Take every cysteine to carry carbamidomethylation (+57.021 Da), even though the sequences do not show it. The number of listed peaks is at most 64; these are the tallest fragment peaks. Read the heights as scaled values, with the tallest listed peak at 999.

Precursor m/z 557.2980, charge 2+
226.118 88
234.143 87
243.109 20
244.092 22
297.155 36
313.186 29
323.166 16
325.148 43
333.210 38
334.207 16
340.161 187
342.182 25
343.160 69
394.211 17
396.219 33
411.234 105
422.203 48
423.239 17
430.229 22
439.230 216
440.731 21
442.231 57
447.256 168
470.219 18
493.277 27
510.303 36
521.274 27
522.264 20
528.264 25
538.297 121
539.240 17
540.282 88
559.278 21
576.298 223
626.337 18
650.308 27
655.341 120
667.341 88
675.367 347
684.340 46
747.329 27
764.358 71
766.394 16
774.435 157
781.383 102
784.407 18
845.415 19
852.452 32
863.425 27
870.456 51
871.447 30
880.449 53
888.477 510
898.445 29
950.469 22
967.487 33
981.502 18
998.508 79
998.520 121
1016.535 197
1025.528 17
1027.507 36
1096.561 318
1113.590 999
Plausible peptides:
1. PQNVVENVSK (confidence 99%)
Calculated mass: 1112.5826 Da | Share of listed intensity explained: 78% | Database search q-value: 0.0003 | Organism: Caulobacter vibrioides | Specificity: one end was not made by the enzyme | Residues whose order the peaks leave open: none
Matched peaks: 1113.590 p, 888.477 y8, 675.367 y6, 576.298 y5, 439.230 b4, 1016.535 y9, 340.161 b3, 447.256 y4, 774.435 y7, 998.520 y9-H2O, 538.297 b5, 411.234 a4, 781.383 b7, 226.118 b2, 667.341 b6, 234.143 y2, 764.358 b7-NH3, 343.160 VEN internal, 442.231 NVVE internal, 880.449 b8, 422.203 b4-NH3, 325.148 VEN-H2O internal, 333.210 y3, 510.303 a5, 967.487 b9, 852.452 a8, 871.447 y8-NH3, 313.186 NVV internal, 650.308 b6-NH3, 863.425 b8-NH3, 521.274 b5-NH3, 430.229 y4-NH3, 244.092 EN internal, 243.109 QN internal

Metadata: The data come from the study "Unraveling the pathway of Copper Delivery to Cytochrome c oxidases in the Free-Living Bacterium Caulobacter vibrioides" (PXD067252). Sample species: Caulobacter vibrioides NA1000. Protein cleavage by trypsin. Instrument of acquisition: timsTOF Pro.